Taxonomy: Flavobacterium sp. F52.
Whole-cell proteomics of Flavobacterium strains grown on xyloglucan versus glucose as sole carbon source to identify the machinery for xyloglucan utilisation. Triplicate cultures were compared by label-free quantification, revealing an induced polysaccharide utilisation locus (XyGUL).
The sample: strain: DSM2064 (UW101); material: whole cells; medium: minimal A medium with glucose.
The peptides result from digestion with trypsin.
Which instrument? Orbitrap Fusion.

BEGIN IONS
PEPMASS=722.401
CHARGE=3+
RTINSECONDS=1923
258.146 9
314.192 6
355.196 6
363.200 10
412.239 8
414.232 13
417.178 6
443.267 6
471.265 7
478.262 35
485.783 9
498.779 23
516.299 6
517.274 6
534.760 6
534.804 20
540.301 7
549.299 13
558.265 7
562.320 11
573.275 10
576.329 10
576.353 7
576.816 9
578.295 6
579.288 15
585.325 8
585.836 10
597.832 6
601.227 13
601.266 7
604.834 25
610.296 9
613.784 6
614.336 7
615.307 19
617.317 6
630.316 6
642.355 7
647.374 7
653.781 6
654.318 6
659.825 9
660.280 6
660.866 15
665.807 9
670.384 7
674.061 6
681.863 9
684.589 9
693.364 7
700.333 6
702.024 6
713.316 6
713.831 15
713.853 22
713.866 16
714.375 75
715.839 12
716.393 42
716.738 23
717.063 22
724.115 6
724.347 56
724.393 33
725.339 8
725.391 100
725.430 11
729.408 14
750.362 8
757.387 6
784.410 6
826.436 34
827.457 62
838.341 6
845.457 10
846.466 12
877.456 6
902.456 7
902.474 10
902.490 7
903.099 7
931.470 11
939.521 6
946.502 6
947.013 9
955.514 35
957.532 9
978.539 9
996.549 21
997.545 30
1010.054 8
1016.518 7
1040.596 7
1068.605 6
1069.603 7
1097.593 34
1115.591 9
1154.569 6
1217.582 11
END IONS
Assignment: SRIEEVIQLTGLTPESHKK (99%)
Calculated mass: 2164.1852 Da | Cleavages seen: 11 of 18 | Stretches of unproven order: S1-E5, P14-S16, H17-K18
Fragment assignments: y6 725.391, y6^2 363.200, y7 826.436, y8 939.521, y9 996.549, y9^2 498.779, y10 1097.593, y10^2 549.299, b5 615.307, b6 714.375, b7 827.457, b7^2 414.232, b8 955.514, b8^2 478.262, b9 1068.605, b9^2 534.804, b10^2 585.325, b12^2 670.384, b16^2 877.456, b18^2 1010.054, y9-H2O 978.539, y10-H2O^2 540.301, y12-H2O^2 660.866, b10-H2O^2 576.329, b10-NH3^2 576.816, b11-H2O^2 604.834, p-H2O^3 716.393, internal-PESHK 579.288, b9 M+1 1069.603